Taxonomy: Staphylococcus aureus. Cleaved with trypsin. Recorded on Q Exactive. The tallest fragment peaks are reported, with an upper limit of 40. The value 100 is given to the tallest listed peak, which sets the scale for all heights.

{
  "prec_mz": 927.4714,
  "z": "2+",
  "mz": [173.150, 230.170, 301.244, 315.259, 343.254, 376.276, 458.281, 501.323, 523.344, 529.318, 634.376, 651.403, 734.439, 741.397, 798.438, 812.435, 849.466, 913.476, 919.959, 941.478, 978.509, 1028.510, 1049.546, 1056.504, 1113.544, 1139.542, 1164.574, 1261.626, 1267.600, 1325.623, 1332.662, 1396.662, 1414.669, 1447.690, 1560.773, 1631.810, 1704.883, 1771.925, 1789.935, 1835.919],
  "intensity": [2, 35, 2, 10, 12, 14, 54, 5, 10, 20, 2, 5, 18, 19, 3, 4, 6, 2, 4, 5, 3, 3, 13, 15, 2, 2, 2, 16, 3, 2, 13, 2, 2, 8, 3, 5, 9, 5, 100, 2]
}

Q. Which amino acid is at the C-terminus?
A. The residue is lysine (K).

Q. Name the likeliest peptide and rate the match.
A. (tmt)-IDAPDAEDM(ox)QFK(tmt) (99%)

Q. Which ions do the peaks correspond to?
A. 376.276 is y1 +K(tmt); 523.344 is y2 +F; 651.403 is y3 +Q; 798.438 is y4 +M(ox); 1113.544 is y7 +AED; 1325.623 is y9 +PD; 1396.662 is y10 +A; 343.254 is b1 +(tmt)-I; 458.281 is b2 +D; 529.318 is b3 +A; 741.397 is b5 +PD; 812.435 is b6 +A; 941.478 is b7 +E; 1056.504 is b8 +D; 634.376 is y3-NH3; 734.439 is y4-CH4SO; 849.466 is y5-CH4SO; 978.509 is y6-CH4SO; 1049.546 is y7-CH4SO; 1164.574 is y8-CH4SO; 1261.626 is y9-CH4SO; 1332.662 is y10-CH4SO; 1447.690 is y11-CH4SO; 1139.542 is b9-CH4SO; 1267.600 is b10-CH4SO; 1414.669 is b11-CH4SO; 315.259 is a1; 501.323 is a3; 1028.510 is a8; 230.170 is intact tag

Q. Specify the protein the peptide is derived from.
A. Dihydrolipoyllysine-residue acetyltransferase component of pyruvate dehydrogenase complex (pdhC, Q59821), residues 76 to 87; the same sequence is also encoded elsewhere (other genes: 1).